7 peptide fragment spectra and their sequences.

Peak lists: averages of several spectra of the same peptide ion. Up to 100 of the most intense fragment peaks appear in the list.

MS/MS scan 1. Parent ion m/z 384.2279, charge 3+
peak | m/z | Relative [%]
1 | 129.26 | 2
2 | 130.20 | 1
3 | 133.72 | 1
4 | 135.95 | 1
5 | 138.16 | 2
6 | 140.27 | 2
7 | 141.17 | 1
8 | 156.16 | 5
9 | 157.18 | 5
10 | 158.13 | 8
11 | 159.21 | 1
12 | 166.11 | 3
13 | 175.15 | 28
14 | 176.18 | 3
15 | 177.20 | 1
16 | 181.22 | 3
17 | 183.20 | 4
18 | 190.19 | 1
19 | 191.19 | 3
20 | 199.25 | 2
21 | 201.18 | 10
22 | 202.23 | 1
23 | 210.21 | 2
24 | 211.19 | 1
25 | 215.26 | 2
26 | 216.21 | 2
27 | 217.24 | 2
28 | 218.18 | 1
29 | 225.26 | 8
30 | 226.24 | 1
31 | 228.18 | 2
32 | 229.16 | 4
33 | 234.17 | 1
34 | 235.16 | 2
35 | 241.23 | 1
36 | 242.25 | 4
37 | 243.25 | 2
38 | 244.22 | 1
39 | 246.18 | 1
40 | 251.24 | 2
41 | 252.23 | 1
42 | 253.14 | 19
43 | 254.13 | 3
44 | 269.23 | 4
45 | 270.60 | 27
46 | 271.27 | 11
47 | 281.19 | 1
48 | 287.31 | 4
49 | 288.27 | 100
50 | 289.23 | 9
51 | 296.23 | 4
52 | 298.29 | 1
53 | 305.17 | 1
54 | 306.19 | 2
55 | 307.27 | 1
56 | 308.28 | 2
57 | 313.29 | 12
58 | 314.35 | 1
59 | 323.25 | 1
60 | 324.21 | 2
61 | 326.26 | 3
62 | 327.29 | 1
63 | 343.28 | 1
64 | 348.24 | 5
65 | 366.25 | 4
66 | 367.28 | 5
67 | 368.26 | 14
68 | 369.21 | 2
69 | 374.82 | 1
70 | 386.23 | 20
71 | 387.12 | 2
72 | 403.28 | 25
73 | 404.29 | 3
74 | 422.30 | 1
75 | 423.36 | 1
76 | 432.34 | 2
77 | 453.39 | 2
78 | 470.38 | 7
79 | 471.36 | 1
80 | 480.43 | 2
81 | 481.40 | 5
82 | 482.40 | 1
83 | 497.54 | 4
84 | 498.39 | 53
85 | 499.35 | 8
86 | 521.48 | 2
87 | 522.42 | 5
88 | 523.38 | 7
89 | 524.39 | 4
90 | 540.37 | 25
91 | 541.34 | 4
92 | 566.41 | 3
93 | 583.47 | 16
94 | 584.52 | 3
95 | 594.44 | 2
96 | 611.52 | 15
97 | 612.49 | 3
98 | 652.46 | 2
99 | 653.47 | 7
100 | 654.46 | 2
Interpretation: RLDLIHDLR
Est. probability: 99%
Runners-up: nothing close
Backbone bonds with an ion: 5 of 8
Peak assignments:
ion	m/z
y1-NH3	158.13
y1	175.15
a2	242.25
b2-NH3	253.14
y4²⁺	270.60
y2	288.27
b3-H2O	367.28
b3-NH3	368.26
b3-NH3+i	369.21
y3-NH3	386.23
y3-NH3+i	387.12
y3	403.28
y3+i	404.29
b4	498.39
b4+i	499.35
y4	540.37
y4+i	541.34
b5	611.52
b5+i	612.49
y5	653.47
y5+i	654.46

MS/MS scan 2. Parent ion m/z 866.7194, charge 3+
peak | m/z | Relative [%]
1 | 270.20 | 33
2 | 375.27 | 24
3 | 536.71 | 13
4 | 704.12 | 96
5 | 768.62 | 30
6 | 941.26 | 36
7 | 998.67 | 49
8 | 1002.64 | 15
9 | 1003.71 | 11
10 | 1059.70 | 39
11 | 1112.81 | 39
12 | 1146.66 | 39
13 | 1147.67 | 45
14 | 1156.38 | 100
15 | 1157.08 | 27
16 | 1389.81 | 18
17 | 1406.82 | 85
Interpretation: SSISLDDDDDEPYSGNQGLASERK
Est. probability: 90%
Runners-up: nothing close
Backbone bonds with an ion: 9 of 23
Peak assignments:
ion	m/z
b3-H2O	270.20
b4	375.27
y13²⁺	704.12
y14²⁺	768.62
y17²⁺	941.26
y18²⁺	998.67
y9	1002.64
y9+i	1003.71
y10	1059.70
y20²⁺	1112.81
y11	1146.66
y21²⁺	1156.38
y13-NH3	1389.81
y13	1406.82

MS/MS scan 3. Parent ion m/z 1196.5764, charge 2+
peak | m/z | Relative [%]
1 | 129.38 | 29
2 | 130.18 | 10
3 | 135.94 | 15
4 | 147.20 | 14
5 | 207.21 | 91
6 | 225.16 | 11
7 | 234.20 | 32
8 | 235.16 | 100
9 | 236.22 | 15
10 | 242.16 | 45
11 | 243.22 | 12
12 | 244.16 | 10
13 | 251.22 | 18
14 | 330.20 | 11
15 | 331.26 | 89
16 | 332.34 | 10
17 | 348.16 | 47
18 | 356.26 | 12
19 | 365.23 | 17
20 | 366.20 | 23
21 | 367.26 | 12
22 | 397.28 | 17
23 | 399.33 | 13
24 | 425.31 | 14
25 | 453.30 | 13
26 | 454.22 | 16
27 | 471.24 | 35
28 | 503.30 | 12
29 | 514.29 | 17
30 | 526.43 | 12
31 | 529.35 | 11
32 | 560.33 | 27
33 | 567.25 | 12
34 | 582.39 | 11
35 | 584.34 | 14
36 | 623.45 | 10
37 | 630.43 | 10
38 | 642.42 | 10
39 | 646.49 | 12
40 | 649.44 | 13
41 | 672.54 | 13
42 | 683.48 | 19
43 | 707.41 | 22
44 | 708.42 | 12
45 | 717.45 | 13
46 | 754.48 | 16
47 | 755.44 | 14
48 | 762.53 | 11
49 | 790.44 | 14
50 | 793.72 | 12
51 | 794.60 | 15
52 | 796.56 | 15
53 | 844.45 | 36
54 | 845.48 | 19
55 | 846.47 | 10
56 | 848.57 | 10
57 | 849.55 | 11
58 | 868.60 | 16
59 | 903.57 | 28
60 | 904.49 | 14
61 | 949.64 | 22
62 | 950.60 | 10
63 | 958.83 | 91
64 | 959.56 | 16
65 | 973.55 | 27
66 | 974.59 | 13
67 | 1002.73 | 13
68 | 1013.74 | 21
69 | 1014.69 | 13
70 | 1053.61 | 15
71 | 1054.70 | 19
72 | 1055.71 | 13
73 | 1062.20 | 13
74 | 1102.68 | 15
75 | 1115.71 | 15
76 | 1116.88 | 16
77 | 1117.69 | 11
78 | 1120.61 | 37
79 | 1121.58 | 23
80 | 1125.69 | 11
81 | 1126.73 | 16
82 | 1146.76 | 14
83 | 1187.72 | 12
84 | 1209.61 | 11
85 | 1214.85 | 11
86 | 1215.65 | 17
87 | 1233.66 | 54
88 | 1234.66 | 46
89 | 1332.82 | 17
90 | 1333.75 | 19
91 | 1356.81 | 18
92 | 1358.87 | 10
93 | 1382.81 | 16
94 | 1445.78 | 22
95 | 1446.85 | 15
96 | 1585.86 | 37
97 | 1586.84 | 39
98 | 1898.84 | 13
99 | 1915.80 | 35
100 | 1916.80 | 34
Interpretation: SFLQPGSN(deam)DLVLFEHFGGDPSK
Est. probability: 90%
Runners-up: SFLQ(deam)PGSNDLVLFEHFGGDPSK [5%]
Backbone bonds with an ion: 17 of 21
Peak assignments for the first candidate:
ion	m/z
y1	147.20
a2	207.21
y2	234.20
b2	235.16
b3-H2O	330.20
y3	331.26
b3	348.16
y5	503.30
y6	560.33
b6	630.43
y7	707.41
y7+i	708.42
b7	717.45
y8	844.45
y8+i	845.48
y18²⁺	958.83
y9	973.55
y9+i	974.59
y10	1120.61
y10+i	1121.58
parent-H2O²⁺	1187.72
y11-H2O	1215.65
y11	1233.66
y11+i	1234.66
y12	1332.82
y13	1445.78
y13+i	1446.85

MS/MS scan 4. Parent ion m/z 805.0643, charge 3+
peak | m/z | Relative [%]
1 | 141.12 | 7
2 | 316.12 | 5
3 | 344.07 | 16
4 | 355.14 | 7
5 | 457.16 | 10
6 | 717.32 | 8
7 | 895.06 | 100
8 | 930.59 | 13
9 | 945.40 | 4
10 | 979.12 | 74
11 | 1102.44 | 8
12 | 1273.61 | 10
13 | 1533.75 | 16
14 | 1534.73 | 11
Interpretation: SQAGLPAPGTPYGGWEKPDSELR
Est. probability: 90%
Runners-up: nothing close
Backbone bonds with an ion: 6 of 22
Peak assignments:
ion	m/z
a4	316.12
b4	344.07
b5	457.16
y16²⁺	895.06
y17²⁺	930.59
y18²⁺	979.12
y11	1273.61
y13	1533.75
y13+i	1534.73

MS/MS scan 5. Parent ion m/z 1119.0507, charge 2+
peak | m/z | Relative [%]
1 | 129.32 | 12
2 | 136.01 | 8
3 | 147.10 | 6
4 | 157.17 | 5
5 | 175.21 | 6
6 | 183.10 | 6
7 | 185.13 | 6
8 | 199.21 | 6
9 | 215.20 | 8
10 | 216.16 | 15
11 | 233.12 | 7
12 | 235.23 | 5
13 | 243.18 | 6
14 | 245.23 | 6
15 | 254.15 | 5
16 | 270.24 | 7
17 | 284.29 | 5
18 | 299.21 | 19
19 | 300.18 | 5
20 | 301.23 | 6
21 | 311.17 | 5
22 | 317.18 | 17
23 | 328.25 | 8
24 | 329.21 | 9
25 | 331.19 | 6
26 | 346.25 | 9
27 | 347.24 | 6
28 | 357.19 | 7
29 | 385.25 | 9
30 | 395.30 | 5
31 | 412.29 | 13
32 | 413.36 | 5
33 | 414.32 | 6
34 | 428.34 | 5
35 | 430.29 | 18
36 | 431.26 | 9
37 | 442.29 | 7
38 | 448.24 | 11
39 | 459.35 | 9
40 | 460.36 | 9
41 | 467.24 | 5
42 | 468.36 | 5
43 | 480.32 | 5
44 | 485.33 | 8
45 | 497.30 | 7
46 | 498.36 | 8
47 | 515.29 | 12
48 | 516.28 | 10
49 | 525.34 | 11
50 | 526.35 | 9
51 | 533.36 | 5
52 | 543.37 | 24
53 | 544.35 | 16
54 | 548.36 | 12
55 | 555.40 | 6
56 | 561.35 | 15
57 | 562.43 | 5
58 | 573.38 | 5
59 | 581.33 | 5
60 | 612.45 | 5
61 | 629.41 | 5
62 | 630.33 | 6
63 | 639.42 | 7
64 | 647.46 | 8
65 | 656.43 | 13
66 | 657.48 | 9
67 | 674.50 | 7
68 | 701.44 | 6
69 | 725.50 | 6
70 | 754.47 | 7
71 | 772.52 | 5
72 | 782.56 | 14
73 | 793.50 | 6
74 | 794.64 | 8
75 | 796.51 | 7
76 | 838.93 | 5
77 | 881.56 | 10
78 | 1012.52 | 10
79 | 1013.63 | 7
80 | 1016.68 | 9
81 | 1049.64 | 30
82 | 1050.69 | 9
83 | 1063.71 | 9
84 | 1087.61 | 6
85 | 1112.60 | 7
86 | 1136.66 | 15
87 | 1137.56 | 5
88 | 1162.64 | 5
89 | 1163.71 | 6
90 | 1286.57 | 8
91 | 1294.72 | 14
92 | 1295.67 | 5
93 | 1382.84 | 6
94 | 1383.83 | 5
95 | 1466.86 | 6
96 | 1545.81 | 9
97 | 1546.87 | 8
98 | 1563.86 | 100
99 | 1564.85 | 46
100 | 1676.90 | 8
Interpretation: TNTMLLPGDSASPASFVAQAMK
Est. probability: 99%
Runners-up: nothing close
Backbone bonds with an ion: 14 of 21
Peak assignments:
ion	m/z
y1	147.10
b2-NH3	199.21
b2	216.16
b3-H2O	299.21
b3	317.18
y3-H2O	331.19
b4-H2O	430.29
b4	448.24
y4-H2O	459.35
a5	533.36
b5-H2O	543.37
y5	548.36
b5	561.35
b5+i	562.43
y6-H2O	629.41
y6-NH3	630.33
y6	647.46
b6-H2O	656.43
b6	674.50
b7-NH3	754.47
y16²⁺	782.56
y7	794.64
y8	881.56
b10-H2O	1012.52
y10	1049.64
y10+i	1050.69
y11	1136.66
y11+i	1137.56
y13	1294.72
y13+i	1295.67
y15	1466.86
y16-H2O	1545.81
y16	1563.86
y16+i	1564.85
y17	1676.90

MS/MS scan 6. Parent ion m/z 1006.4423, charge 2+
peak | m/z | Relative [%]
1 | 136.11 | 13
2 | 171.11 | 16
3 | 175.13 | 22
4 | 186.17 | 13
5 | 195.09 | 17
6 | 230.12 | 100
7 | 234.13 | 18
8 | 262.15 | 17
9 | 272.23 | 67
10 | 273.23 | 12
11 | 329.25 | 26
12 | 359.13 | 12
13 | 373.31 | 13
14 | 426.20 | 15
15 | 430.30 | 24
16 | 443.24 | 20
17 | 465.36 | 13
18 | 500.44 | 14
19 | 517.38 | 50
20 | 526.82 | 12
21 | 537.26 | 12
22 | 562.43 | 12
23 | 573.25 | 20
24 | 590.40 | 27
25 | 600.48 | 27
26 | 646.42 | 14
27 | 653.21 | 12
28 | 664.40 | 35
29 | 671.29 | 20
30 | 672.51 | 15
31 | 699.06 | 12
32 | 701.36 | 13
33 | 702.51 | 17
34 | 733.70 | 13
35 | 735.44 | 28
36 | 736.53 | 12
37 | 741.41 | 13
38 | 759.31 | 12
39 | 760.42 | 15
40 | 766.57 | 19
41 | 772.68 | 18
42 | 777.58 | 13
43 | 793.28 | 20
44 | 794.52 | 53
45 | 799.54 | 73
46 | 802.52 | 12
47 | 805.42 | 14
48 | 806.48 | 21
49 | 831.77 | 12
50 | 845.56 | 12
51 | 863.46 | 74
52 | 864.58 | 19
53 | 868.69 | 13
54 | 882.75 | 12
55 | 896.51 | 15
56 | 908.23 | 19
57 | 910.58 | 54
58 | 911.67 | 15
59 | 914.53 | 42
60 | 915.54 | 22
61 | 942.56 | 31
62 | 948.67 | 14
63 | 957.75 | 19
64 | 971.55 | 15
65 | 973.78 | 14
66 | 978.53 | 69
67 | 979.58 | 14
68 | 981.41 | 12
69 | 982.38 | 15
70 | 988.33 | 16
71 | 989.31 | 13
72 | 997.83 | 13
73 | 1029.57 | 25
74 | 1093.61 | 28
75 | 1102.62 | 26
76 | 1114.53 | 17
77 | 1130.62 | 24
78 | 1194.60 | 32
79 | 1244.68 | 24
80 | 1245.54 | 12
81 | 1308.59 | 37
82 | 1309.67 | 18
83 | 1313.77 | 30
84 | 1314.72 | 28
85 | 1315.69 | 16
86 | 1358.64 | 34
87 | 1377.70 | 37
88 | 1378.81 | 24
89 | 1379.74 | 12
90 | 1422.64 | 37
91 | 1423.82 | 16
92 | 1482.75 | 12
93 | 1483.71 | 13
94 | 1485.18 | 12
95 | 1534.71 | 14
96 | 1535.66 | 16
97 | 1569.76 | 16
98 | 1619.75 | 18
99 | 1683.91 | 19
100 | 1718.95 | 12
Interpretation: TQVNFNNTDN(deam)GAAM(ox)SGTPR
Est. probability: 99%
Runners-up: nothing close
Backbone bonds with an ion: 17 of 18
Peak assignments:
ion	m/z
y1	175.13
b2	230.12
y2	272.23
b3	329.25
y3	373.31
b4-NH3	426.20
y4	430.30
b4	443.24
y5	517.38
a5	562.43
b5	590.40
y6-H2O	646.42
y6	664.40
y7	735.44
y7+i	736.53
y8	806.48
y9	863.46
y9+i	864.58
y10	978.53
y10+i	979.58
y11	1093.61
y12	1194.60
y13	1308.59
y13+i	1309.67
y14	1422.64
y14+i	1423.82
y15	1569.76
y16	1683.91

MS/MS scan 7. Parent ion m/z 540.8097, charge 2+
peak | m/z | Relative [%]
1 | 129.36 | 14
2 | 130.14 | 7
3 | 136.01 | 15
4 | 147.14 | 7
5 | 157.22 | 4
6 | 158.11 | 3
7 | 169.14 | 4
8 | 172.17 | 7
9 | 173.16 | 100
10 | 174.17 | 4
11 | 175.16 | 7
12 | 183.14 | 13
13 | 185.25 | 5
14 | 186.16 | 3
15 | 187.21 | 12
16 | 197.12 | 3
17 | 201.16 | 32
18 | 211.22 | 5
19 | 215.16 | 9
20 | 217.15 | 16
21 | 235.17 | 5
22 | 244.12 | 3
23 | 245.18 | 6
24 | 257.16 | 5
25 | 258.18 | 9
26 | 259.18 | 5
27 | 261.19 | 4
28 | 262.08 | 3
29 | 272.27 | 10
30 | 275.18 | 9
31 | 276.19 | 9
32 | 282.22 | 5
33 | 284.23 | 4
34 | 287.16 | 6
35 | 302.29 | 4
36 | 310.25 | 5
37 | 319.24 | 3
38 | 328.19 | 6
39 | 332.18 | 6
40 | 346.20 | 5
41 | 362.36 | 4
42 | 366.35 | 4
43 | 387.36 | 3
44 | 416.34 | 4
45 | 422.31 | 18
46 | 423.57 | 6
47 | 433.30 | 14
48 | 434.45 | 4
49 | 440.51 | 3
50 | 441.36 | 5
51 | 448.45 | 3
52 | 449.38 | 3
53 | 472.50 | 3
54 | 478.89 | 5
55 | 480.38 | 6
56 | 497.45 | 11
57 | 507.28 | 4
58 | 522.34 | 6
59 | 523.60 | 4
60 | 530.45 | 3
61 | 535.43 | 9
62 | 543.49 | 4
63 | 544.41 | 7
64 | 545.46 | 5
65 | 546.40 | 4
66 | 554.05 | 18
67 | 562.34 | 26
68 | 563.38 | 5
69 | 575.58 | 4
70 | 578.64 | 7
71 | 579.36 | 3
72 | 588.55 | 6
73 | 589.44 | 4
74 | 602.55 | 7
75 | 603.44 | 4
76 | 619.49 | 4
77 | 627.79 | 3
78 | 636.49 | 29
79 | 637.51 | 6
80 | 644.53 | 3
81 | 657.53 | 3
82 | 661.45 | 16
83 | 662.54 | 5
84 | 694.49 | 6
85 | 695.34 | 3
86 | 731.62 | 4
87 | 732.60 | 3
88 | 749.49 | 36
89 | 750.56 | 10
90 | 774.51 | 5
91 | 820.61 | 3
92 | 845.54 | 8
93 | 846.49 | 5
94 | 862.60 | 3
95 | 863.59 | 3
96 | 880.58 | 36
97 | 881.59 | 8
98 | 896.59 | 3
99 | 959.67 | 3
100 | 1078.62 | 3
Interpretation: SLMLTLFQK
Est. probability: 99%
Runners-up: nothing close
Backbone bonds with an ion: 8 of 8
Peak assignments:
ion	m/z
y1	147.14
a2	173.16
b2-H2O	183.14
b2	201.16
y2-NH3	258.18
y2	275.18
b3	332.18
y3	422.31
y8²⁺	497.45
y4	535.43
b5	546.40
y5	636.49
y5+i	637.51
y6	749.49
y6+i	750.56
y7-H2O	862.60
y7	880.58
y7+i	881.59

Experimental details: Source species: Zea mays. Acquired with HCD fragmentation. Fragment m/z values are accurate only to about 0.5.